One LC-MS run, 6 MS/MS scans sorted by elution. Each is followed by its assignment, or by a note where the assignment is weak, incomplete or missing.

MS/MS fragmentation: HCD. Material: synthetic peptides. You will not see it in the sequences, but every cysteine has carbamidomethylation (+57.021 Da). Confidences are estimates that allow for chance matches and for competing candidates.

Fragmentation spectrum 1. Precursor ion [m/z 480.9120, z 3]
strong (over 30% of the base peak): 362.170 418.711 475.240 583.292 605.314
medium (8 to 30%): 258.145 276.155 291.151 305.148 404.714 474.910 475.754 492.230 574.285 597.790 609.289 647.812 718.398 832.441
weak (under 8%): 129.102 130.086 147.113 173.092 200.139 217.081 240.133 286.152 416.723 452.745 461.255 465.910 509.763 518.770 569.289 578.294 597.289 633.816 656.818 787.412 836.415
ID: REWHNLISEEK
Match confidence: very strong, 99%
Interpreted peaks: 475.240 is prec-NH3+++, 362.170 is b5++, 418.711 is b6++, 583.292 is b9++, 605.314 is y5, 276.155 is y2, 574.285 is b9-H2O++, 305.148 is b4++, 492.230 is y4, 647.812 is b10++, 832.441 is y7, 718.398 is y6, 609.289 is b4, 258.145 is y2-H2O, 474.910 is prec-H2O+++, 147.113 is y1, 518.770 is b8++, 569.289 is y9-H2O++, 129.102 is y1-H2O, 578.294 is y9++, 509.763 is b8-H2O++, 286.152 is b2, 217.081 is internal-SE, 416.723 is y7++, 836.415 is b6, 130.086 is y1-NH3

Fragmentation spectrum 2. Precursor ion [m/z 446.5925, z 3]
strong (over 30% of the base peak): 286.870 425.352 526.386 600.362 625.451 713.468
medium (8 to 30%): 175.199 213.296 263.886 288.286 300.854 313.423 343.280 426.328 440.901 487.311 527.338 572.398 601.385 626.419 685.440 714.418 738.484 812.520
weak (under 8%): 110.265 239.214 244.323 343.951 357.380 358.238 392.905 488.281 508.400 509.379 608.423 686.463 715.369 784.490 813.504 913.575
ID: SNRELLVTHIR
Match confidence: weak, 60%
Interpreted peaks: no ion series assigned

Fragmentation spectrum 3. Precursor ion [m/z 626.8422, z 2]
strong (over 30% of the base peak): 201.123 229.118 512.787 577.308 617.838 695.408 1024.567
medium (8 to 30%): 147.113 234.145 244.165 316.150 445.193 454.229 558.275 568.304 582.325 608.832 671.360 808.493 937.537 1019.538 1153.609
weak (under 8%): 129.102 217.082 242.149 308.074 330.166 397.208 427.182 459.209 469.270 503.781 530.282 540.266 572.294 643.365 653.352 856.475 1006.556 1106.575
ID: VESELLKGYSK
Match confidence: very strong, 99%
Interpreted peaks: 512.787 is y9++, 1024.567 is y9, 229.118 is b2, 617.838 is prec-H2O++, 577.308 is y10++, 201.123 is a2, 695.408 is y6, 454.229 is y4, 582.325 is y5, 808.493 is y7, 234.145 is y2, 937.537 is y8, 568.304 is y10-H2O++, 147.113 is y1, 558.275 is b5, 671.360 is b6, 1019.538 is b9, 445.193 is b4, 316.150 is b3, 1153.609 is y10, 129.102 is y1-H2O, 1106.575 is b10, 427.182 is b4-H2O, 1006.556 is y9-H2O, 530.282 is a5, 459.209 is internal-ESEL, 503.781 is y9-H2O++, 217.082 is internal-ES, 330.166 is internal-SEL, 469.270 is y8++, 540.266 is b5-H2O, 397.208 is y3, 856.475 is b8, 643.365 is a6, 653.352 is b6-H2O

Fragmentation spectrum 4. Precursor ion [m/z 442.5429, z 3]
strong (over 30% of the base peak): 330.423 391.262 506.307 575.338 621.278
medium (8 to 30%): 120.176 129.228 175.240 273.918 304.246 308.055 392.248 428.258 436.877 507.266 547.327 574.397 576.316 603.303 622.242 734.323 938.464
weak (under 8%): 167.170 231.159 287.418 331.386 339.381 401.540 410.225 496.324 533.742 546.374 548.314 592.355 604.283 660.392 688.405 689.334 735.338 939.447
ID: QMKGFLDDSER
Match confidence: weak, 60%
Interpreted peaks: 734.323 is y6

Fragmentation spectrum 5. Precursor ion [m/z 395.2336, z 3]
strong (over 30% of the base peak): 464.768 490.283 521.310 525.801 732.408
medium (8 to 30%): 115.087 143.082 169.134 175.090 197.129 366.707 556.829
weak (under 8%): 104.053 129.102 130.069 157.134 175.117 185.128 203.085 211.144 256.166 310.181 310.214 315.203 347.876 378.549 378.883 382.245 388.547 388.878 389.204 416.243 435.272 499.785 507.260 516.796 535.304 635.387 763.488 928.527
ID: AAIPVPKLSCK
Match confidence: very strong, 99%
Interpreted peaks: 464.768 is y8++, 521.310 is y9++, 732.408 is y6, 366.707 is y6++, 197.129 is internal-PV, 169.134 is internal-PV-CO, 143.082 is b2, 556.829 is y10++, 115.087 is a2, 347.876 is y9+++, 256.166 is b3, 211.144 is internal-IP, 129.102 is y1-H2O, 157.134 is internal-AI-CO, 310.181 is y8+++, 928.527 is y8, 416.243 is y7++, 185.128 is internal-AI, 507.260 is y4, 310.214 is internal-IPV

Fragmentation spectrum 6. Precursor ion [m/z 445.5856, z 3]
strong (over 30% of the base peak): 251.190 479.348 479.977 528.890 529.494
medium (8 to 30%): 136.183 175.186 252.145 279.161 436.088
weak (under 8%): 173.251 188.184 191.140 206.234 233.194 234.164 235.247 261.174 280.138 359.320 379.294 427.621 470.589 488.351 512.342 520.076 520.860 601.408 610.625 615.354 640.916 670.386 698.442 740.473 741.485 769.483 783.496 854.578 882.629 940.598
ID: DYVSLRIEAIR
Match confidence: weak, 60%
Interpreted peaks: no ion series assigned